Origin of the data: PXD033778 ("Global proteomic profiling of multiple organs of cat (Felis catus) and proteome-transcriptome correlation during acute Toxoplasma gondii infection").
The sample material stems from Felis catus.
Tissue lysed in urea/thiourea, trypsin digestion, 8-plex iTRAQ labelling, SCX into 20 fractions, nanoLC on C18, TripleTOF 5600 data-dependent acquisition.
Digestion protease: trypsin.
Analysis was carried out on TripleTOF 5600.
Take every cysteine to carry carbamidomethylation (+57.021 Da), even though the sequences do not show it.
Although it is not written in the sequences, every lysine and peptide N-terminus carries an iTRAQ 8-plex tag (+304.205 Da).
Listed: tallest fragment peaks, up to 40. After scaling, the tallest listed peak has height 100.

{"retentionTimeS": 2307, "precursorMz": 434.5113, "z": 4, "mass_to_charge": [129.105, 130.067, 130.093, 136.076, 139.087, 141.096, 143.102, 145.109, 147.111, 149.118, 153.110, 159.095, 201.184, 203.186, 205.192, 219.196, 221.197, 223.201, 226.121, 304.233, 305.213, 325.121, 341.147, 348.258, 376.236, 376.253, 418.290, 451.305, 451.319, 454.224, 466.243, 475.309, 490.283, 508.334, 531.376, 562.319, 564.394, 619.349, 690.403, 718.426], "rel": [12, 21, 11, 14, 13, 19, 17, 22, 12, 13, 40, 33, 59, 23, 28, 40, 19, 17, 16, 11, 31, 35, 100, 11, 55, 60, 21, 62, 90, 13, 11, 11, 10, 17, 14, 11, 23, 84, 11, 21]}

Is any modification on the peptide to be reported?
No, there is none to report.

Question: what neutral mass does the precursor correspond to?
The neutral mass is 1734.016 Da, from (m/z − 1.00728) × 4.

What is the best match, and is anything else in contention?
AWGVPQDLIK [0.99]

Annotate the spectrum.
341.147 -> int PQD, 451.319 -> y(1), 619.349 -> b(3), 376.253 -> b(1), 305.213 -> cleaved tag, 564.394 -> y(2), 718.426 -> b(4), 562.319 -> b(2), 348.258 -> a(1)

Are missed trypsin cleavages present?
Zero.

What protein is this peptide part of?
ubiquitinyl hydrolase 1 (VCPIP1, A0ABI7WDL8), residues 379 to 388.